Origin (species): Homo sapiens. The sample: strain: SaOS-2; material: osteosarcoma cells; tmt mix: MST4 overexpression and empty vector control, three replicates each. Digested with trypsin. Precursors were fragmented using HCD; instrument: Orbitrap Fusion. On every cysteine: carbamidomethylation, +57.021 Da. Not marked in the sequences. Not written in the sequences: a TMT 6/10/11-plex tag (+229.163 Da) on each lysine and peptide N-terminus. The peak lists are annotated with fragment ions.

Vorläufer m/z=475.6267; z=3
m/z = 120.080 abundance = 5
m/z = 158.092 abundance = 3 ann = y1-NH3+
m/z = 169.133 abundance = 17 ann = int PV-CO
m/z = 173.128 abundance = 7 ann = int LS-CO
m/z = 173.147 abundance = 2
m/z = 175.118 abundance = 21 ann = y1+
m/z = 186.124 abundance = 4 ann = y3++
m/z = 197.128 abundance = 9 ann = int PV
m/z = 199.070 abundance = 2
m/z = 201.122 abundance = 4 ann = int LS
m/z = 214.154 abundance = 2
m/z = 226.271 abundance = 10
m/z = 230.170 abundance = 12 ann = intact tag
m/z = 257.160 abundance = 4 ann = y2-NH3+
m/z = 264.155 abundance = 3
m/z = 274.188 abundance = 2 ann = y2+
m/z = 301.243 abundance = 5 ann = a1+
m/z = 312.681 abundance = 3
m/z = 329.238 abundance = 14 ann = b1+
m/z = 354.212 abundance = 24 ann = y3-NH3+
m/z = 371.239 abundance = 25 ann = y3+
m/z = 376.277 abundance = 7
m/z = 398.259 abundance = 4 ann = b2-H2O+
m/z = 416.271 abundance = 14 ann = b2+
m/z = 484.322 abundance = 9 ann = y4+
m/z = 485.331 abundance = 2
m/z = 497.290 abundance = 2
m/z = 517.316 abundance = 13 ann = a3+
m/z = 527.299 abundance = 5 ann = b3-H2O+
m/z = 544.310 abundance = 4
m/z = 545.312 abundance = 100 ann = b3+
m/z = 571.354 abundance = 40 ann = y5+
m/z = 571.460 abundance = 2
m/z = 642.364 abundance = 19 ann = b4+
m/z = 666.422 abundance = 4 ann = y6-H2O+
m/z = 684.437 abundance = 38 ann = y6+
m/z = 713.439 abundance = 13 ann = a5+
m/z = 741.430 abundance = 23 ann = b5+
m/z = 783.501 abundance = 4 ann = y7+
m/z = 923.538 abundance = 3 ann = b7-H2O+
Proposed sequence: VSEPVLSLPVR (99%)
Modified residues: only the fixed ones | Mass error: -1.3 ppm | Explained intensity: 91% | Backbone bonds with an ion: 10 of 10 | Protein match: RNA demethylase ALKBH5 (ALKBH5, Q6P6C2) | Protein positions: 239-249 | Precursor neutral mass: 1423.858 Da | Residues the ladder does not order: none